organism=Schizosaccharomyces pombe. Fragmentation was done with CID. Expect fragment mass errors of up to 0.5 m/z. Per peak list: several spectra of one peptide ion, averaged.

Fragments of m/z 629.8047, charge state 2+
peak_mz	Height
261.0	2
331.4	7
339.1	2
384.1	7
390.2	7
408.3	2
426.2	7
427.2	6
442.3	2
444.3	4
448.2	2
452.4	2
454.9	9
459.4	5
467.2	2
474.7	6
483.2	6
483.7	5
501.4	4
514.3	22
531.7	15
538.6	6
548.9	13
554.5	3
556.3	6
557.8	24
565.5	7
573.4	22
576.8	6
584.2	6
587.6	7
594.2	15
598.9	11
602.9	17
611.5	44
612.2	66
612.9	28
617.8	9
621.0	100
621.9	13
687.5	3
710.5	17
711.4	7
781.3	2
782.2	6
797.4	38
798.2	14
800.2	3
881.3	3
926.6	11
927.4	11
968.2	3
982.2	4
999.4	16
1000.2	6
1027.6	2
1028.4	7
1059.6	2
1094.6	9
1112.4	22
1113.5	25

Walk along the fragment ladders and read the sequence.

A precursor at m/z 629.8047 with charge 2+ means a neutral mass of 1257.595 Da.

In the y series, reading runs from the C-terminus and begins at water plus a proton (19.018):
y? 331.4: +312.4 = maybe R + R
y? 459.4: +128.0 = K/Q
y? 573.4: +114.0 = N
y? 710.5: +137.1 = H
y? 797.4: +86.9 = S
y? 926.6: +129.2 = E
y? 1027.6: +101.0 = T
Spacing between the final y ion and MH+: 231.0 = a gap consistent with C + K/Q

b series from the N-terminal end, starting value H+ (1.007):
b? 800.2: +799.2 = an unresolved gap
b? 999.4: +199.2 = a gap consistent with A + K/Q
b? 1112.4: +113.0 = L/I
Subtract the last b ion from the whole peptide (MH+, less water): 128.2 = K/Q

The complement of y 331.4 lies 71.2 from b 999.4: A

From these steps alone: <gap 231.0>TESHN(K/Q)AL(K/Q). Leu and Ile weigh the same, so both are written L.

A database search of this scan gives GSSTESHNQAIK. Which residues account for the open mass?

GSS weighs 231.086, for the gap of 231.0.
The whole peptide comes to 1257.595 Da, against 1257.595 measured.

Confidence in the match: confident, 99%
Assignments: 331.4 = y3 | 442.3 = y4-NH3 | 444.3 = b5-H2O | 454.9 = y8-H2O²⁺ | 459.4 = y4 | 514.3 = y9²⁺ | 556.3 = y5-NH3 | 557.8 = y10²⁺ | 573.4 = y5 | 621.0 = precursor-H2O²⁺ | 710.5 = y6 | 711.4 = y6+i | 782.2 = b8-H2O | 797.4 = y7 | 800.2 = b8 | 926.6 = y8 | 999.4 = b10 | 1027.6 = y9 | 1094.6 = b11-H2O | 1112.4 = b11